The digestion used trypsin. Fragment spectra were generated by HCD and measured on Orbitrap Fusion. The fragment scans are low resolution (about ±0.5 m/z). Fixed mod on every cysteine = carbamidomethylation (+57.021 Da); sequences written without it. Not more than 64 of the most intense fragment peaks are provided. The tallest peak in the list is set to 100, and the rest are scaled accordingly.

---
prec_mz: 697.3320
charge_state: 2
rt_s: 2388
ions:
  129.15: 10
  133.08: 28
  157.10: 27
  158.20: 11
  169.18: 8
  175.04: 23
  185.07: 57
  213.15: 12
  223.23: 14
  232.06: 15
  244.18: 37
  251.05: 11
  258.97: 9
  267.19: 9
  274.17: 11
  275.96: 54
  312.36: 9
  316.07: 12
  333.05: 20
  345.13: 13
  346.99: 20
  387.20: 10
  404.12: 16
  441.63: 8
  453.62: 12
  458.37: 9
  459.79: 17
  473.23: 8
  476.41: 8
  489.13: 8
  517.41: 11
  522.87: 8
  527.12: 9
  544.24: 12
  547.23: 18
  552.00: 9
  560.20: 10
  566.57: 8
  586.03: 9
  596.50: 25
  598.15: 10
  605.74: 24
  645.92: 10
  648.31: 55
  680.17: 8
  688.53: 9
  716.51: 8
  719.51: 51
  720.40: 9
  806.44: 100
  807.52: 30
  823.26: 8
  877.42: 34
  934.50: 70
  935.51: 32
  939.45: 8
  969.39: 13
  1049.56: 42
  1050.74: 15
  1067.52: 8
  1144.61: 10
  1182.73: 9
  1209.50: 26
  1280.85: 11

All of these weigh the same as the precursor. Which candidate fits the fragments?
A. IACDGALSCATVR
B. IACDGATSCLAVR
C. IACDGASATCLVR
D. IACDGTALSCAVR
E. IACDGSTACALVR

Choose C, IACDGASATCLVR. Matched ions (b and y): 15 for A, 15 for B, 18 for C, 12 for D and 14 for E.

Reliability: 99%
Fragment assignments:
mz,ion
157.10,a2 or y1-H2O
175.04,y1
185.07,b2
274.17,y2
345.13,b3
387.20,y3
489.13,a5
547.23,y4
560.20,a6
648.31,y5
688.53,precursor-H2O++
719.51,y6
720.40,y6 isotope
806.44,y7
807.52,y7 isotope
877.42,y8
934.50,y9
935.51,y9 isotope
1049.56,y10
1050.74,y10 isotope
1209.50,y11